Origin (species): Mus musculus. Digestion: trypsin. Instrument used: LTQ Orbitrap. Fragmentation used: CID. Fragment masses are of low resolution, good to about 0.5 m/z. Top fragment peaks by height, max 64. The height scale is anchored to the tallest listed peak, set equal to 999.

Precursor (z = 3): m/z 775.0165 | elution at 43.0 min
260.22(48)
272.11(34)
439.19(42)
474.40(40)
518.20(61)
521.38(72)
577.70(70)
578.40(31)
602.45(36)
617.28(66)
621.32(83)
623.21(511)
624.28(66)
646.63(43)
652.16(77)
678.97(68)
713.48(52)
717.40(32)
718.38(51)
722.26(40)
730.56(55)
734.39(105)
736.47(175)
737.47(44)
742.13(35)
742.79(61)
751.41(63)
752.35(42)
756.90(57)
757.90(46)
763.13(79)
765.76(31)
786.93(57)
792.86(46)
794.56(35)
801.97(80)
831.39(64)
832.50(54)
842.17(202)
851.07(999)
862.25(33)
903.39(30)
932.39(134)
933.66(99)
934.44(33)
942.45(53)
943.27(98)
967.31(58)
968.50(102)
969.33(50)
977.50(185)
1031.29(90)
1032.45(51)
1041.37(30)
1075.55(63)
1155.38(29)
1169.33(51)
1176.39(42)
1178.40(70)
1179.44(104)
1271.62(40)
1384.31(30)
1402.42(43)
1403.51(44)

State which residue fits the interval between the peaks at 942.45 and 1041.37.
Spacing 98.92 -> valine (V), residue mass 99.07.

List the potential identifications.
RPPS[+79.9663]PDVIVLSDSEQPSS[+79.9663]PR
Confidence in the match: strong
Alternatives: RPPS[+79.9663]PDVIVLSDSEQPS[+79.9663]SPR [very weak]
The fragments leave the site open.

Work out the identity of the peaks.
272.11 -> y2, 439.19 -> y3, 518.20 -> b4, 521.38 -> b9++, 621.32 -> b11++, 623.21 -> y5, 624.28 -> y5 isotope, 678.97 -> b12++, 734.39 -> y6-NH3, 751.41 -> y6, 786.93 -> b14++, 801.97 -> b15-H3PO4++, 842.17 -> b15-H2O++, 851.07 -> b15++, 862.25 -> y7-H2O, 903.39 -> y16++, 942.45 -> b8, 943.27 -> b17++, 967.31 -> y8, 977.50 -> b18-H3PO4++, 1041.37 -> b9, 1169.33 -> y10

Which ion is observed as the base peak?
The ion at m/z 851.07 is b15++, corresponding to the first 15 residues (RPPSPDVIVLSDSEQ), charge 2+.